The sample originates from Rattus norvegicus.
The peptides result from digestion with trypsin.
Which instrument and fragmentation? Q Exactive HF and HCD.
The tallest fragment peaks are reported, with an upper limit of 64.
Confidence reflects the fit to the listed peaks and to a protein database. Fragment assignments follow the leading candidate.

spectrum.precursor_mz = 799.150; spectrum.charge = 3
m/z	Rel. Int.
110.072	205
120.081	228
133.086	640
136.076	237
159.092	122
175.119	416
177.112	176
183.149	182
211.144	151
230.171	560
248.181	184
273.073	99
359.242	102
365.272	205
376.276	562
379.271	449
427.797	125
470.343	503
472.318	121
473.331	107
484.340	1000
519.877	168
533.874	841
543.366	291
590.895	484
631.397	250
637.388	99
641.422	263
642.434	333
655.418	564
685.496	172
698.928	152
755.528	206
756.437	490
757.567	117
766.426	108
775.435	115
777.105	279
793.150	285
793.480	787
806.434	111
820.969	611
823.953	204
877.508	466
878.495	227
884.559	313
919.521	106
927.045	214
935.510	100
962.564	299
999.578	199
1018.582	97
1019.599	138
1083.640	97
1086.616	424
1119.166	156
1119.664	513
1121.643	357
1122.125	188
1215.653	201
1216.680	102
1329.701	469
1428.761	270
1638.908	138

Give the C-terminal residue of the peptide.
Arginine (R).

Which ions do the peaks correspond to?
175.119 (y1), 359.242 (y3), 543.366 (y5), 642.434 (y6), 884.559 (y8), 999.578 (y9), 1086.616 (y10), 1215.653 (y11), 1329.701 (y12), 1428.761 (y13), 1638.908 (y15), 379.271 (b3²⁺), 427.797 (b4²⁺), 484.340 (b5²⁺), 533.874 (b6²⁺), 590.895 (b7²⁺), 655.418 (b8²⁺), 698.928 (b9²⁺), 756.437 (b10²⁺), 820.969 (b11²⁺), 877.508 (b12²⁺), 927.045 (b13²⁺), 962.564 (b14²⁺), 793.150 (parent-H2O³⁺), 793.480 (parent-NH3³⁺), 183.149 (internal-LP-CO), 211.144 (internal-LP), 230.171 (cleaved tag)

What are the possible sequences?
[+229.1629]-GK[+229.1629]LPIVNESDELVAIIAR (confidence 0.99)